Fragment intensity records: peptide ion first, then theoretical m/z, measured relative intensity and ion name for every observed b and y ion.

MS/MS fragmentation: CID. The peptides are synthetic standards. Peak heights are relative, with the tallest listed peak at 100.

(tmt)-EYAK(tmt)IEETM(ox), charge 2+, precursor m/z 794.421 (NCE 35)
267.1009=2 y2
359.2128=12 b1
475.7892=16 b4²⁺
522.2761=8 b2
532.3312=21 b5²⁺
533.7863=2 y7²⁺
593.3132=8 b3
596.8525=75 b6²⁺
638.2701=2 y5
661.3738=100 b7²⁺
711.8976=55 b8²⁺
950.5712=7 b4
995.5281=4 y6
1063.6552=7 b5
1066.5652=5 y7
1192.6978=6 b6
1229.6285=9 y8
1321.7404=5 b7
1422.7881=1 b8

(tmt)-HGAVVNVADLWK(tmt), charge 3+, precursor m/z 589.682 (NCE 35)
347.2159=1 b5²⁺
376.2757=33 y1
404.2374=14 b6²⁺
453.7716=27 b7²⁺
489.2901=11 b8²⁺
537.8109=2 y7²⁺
546.8036=100 b9²⁺
562.3550=51 y2
594.3561=2 b4
603.3456=30 b10²⁺
675.4391=5 y3
693.4245=3 b5
696.3853=43 b11²⁺
790.4661=9 y4
807.4675=1 b6
861.5032=6 y5

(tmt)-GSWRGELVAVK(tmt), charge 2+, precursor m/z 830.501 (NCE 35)
376.2757=100 y1
475.3441=45 y2
546.3813=45 y3
557.8140=9 b8²⁺
593.3325=18 b9²⁺
642.8668=27 b10²⁺
643.8928=18 y9²⁺
645.4497=27 y4
687.4088=9 y10²⁺
716.4041=45 b4
758.5338=64 y5
773.4256=18 b5
887.5764=18 y6
902.4682=55 b6
944.5978=64 y7
1015.5522=9 b7
1114.6206=45 b8
1185.6577=45 b9
1284.7262=73 b10
1286.7782=9 y9

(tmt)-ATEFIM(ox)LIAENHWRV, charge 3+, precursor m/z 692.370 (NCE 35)
230.6370=14 y3²⁺
274.1874=7 y2
356.1879=3 y5²⁺
456.2278=38 y7²⁺
460.2667=17 y3
512.7698=10 y8²⁺
531.2976=10 b3
569.3118=17 y9²⁺
597.3256=21 y4
642.8295=100 y10²⁺
678.3660=38 b4
711.3685=10 y5
791.4501=24 b5
808.4212=21 b12²⁺
840.4111=24 y6
887.9509=7 y14²⁺
901.4609=10 b13²⁺
911.4482=41 y7
938.4855=24 b6
1024.5323=17 y8
1051.5696=17 b7
1137.6163=7 y9

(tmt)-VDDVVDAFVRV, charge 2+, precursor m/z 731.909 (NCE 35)
274.1874=2 y2
329.2386=8 b1
373.2558=2 y3
444.2656=27 b2
520.3242=2 y4
559.2925=64 b3
591.3613=100 y5
658.3609=16 b4
673.3693=28 b10²⁺
706.3882=4 y6
757.4293=7 b5
805.4567=8 y7
872.4563=81 b6
904.5251=25 y8
943.4934=10 b7
1019.5520=10 y9
1090.5618=5 b8
1134.5790=4 y10
1189.6302=2 b9

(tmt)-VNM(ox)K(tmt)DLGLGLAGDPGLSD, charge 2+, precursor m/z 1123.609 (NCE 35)
488.2351=13 y5
701.9100=2 b9²⁺
758.4521=3 b10²⁺
793.9706=4 b11²⁺
822.4814=1 b12²⁺
879.9949=100 b13²⁺
901.4261=2 y10
947.5748=1 b4
957.0320=2 b15²⁺
1013.5740=4 b16²⁺
1014.5102=4 y11
1057.0900=2 b17²⁺
1062.6018=8 b5
1071.5317=1 y12
1175.6858=2 b6
1184.6157=3 y13
1345.7914=3 b8
1515.8969=2 b10
1586.9340=2 b11
1758.9824=11 b13

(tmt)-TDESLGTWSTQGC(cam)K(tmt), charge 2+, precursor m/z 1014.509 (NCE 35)
331.2179=20 b1
376.2757=82 y1
446.2448=95 b2
536.3064=30 y2
548.2764=2 y7²⁺
575.2874=45 b3
593.3278=100 y3
598.8002=30 y8²⁺
627.3109=11 y9²⁺
662.3195=50 b4
683.8530=4 y10²⁺
721.3864=29 y4
727.3690=4 y11²⁺
775.4035=43 b5
822.4341=100 y5
832.4250=30 b6
849.4037=20 y13²⁺
909.4661=89 y6
933.4727=45 b7
1095.5454=62 y7
1119.5520=32 b8
1196.5931=27 y8
1206.5840=55 b9
1253.6146=95 y9
1307.6317=12 b10
1366.6986=38 y10
1435.6903=48 b11
1453.7307=45 y11
1492.7117=5 b12
1582.7733=41 y12
1652.7423=29 b13
1697.8002=32 y13